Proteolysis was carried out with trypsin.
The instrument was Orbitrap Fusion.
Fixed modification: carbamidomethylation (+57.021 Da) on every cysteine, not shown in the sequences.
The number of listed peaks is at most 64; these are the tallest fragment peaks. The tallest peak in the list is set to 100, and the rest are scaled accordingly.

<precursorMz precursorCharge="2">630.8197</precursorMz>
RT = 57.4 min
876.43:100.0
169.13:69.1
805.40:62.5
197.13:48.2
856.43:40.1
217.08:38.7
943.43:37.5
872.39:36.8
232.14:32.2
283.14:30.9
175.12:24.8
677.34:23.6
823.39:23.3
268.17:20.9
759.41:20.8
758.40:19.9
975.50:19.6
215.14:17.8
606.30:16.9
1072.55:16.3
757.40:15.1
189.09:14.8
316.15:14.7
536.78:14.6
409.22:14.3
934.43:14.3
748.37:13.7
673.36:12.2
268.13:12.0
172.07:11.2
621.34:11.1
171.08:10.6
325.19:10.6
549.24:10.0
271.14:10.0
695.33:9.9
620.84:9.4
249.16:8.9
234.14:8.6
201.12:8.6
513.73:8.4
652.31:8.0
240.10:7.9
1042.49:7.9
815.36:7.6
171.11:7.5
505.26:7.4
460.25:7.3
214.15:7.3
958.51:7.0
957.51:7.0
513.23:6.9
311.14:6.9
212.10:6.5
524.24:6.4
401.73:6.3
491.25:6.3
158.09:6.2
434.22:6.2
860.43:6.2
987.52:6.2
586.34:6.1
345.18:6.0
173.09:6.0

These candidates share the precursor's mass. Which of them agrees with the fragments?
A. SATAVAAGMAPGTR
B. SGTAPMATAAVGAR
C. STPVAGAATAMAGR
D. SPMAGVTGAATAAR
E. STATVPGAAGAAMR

Answer: C (STPVAGAATAMAGR).

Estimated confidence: high
Assigned peaks: y1-NH3 = 158.09, b2-H2O = 171.08, y1 = 175.12, b2 = 189.09, y2 = 232.14, b3-H2O = 268.13, int PVA = 268.17, int AGAA = 271.14, int PVAG = 325.19, y4 = 434.22, y5 = 505.26, y12 2+ = 536.78, y6 = 606.30, y7 = 677.34, y8 = 748.37, y9 = 805.40, y10 = 876.43, y11 = 975.50, y12 = 1072.55